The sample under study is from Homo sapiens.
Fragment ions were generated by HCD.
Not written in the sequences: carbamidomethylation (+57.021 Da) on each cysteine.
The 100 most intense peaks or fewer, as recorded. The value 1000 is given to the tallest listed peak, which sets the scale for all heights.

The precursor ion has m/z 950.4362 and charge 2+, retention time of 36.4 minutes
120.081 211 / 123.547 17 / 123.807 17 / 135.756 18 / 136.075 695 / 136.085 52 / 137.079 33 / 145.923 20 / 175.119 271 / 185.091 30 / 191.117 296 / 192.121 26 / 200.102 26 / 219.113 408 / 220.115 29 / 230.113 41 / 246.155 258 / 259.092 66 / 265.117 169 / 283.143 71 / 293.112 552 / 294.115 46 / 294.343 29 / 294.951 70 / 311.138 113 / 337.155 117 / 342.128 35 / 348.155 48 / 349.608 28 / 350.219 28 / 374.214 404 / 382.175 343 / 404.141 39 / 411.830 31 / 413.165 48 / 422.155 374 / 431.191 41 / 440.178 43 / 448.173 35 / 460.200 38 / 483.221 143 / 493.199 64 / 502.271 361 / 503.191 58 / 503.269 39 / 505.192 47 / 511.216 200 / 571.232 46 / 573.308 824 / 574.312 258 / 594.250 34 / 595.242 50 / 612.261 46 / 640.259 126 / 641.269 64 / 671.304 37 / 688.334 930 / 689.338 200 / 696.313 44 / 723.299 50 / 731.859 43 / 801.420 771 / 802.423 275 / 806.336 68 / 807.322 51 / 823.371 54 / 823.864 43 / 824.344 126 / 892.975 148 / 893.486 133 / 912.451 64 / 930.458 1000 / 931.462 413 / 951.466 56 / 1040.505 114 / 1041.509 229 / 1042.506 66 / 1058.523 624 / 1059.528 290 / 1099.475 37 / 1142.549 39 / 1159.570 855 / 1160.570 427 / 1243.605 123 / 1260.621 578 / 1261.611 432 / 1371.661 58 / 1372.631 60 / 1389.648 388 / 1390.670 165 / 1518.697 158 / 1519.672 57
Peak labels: y1+ = 175.119 | y2+ = 246.155 | y3+ = 374.214 | y4+ = 502.271 | y5+ = 573.308 | y6+ = 688.334 | y7+ = 801.420 | y8+ = 930.458 | y9+ = 1058.523 | y10+ = 1159.570 | y11+ = 1260.621 | y12+ = 1389.648 | y13+ = 1518.697 | b2+ = 219.113 | b3+ = 382.175 | b4+ = 511.216 | b5+ = 640.259 | y6-NH3+ = 671.304 | y8-H2O+ = 912.451 | y9-H2O+ = 1040.505 | y10-NH3+ = 1142.549 | y12-H2O+ = 1371.661 | y12-NH3+ = 1372.631 | b6-H2O+ = 723.299 | b7-H2O+ = 824.344 | a2+ = 191.117 | a4+ = 483.221 | a5+ = 612.261 | internal-AQ = 200.102 | internal-TQ = 230.113 | internal-EE = 259.092 | internal-YE-CO = 265.117 | internal-FY-CO = 283.143 | internal-YE = 293.112 | internal-FY = 311.138 | internal-YEE-H2O = 404.141 | internal-YEE = 422.155 | internal-FYE = 440.178 | internal-ETTQ = 460.200 | imm(F) = 120.081 | imm(Y) = 136.075 | imm(Y) isotope = 137.079 | a2+ isotope = 192.121 | b2+ isotope = 220.115 | internal-YE isotope = 294.115 | y5+ isotope = 574.312 | y6+ isotope = 689.338 | y7+ isotope = 802.423 | y8+ isotope = 931.462 | y9+ isotope = 1059.528 | y10+ isotope = 1160.570
Match: AFYEETTQELDAQQAR
P(correct): 0.99
Modifications: none
Formula: C81H122N22O31
Monoisotopic mass: 1898.8646 Da
Error: -3.6 ppm
Cleavages seen: 14 of 15
Organism: Homo sapiens
Residues whose order the peaks leave open: A1-F2